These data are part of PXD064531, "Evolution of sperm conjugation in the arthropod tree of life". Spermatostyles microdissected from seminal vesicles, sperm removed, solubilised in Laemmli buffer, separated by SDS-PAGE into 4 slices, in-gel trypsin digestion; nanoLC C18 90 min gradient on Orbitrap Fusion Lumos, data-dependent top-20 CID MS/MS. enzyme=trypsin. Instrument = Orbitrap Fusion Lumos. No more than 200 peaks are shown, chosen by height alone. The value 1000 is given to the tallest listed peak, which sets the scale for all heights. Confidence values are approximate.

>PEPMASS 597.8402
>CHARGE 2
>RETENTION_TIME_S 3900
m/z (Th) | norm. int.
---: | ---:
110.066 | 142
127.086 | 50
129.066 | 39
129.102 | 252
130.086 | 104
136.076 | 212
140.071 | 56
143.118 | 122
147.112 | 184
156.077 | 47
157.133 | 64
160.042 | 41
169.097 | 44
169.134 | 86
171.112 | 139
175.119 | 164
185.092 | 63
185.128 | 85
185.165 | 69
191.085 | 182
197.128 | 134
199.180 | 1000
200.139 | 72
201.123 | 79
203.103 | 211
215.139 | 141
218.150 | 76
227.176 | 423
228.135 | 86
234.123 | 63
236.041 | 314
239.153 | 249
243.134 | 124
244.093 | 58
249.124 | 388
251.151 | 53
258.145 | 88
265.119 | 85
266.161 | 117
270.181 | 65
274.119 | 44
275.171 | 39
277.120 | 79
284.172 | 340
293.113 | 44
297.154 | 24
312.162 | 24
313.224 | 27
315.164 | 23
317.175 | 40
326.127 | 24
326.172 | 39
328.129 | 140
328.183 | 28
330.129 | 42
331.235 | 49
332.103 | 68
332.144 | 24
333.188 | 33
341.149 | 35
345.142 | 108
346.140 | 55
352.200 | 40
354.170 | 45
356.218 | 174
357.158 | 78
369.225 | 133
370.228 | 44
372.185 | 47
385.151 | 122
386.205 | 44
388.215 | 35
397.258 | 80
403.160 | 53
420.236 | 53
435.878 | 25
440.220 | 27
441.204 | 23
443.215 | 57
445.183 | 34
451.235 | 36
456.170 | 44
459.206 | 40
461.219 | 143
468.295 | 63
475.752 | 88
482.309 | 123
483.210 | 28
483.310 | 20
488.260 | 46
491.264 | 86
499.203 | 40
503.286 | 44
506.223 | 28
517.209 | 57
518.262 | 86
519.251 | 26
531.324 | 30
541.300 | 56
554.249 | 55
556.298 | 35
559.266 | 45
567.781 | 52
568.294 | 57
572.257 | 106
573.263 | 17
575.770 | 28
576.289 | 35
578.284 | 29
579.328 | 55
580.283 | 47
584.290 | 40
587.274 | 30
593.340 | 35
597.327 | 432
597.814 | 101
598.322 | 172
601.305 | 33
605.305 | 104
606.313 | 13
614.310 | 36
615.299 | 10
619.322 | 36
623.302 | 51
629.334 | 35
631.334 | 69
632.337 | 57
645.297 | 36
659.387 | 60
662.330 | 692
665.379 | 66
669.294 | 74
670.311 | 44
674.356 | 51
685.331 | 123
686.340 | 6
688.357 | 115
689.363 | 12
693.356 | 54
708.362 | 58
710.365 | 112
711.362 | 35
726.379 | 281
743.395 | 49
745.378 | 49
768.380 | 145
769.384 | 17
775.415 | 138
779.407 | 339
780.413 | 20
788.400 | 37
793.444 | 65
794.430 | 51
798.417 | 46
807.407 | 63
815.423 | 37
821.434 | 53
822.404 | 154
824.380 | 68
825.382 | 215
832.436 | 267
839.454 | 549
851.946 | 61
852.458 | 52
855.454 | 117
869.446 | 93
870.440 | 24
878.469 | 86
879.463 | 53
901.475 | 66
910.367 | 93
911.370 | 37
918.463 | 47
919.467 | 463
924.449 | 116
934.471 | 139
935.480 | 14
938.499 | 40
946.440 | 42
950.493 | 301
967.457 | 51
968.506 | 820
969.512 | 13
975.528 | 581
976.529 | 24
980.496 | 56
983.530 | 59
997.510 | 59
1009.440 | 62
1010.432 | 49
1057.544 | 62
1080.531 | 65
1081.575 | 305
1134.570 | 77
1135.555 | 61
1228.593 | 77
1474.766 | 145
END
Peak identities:
147.112,y1 +K
284.172,y2 +H
397.258,y3 +I
468.295,y4 +A
726.379,y6 +EE
839.454,y7 +L
420.236,y7++
968.506,y8 +E
1081.575,y9 +L
541.300,y9++
227.176,b2 +IL
356.218,b3 +E
798.417,b7
129.102,y1-H2O
130.086,y1-NH3
266.161,y2-H2O
579.328,y5-H2O
708.362,y6-H2O
950.493,y8-H2O
475.752,y8-H2O++
199.180,a2
330.129,internal-EEA
443.215,internal-LEEA
969.512,y8 isotope
Top hit: ILELEEAIHK
Confidence: secure, 99%
Precursor error: +0.2 ppm; Share of listed intensity explained: 27%; Measured neutral mass: 1193.666 Da
Likely interfering peptide: EFSGLGNC[+57.0215]LAK (2+, m/z 598.29): y2 218.150, b2 277.120, y3 331.235, y4 491.264, y5 605.305, y6 662.330, y7 775.415, y8 832.436, y9 919.467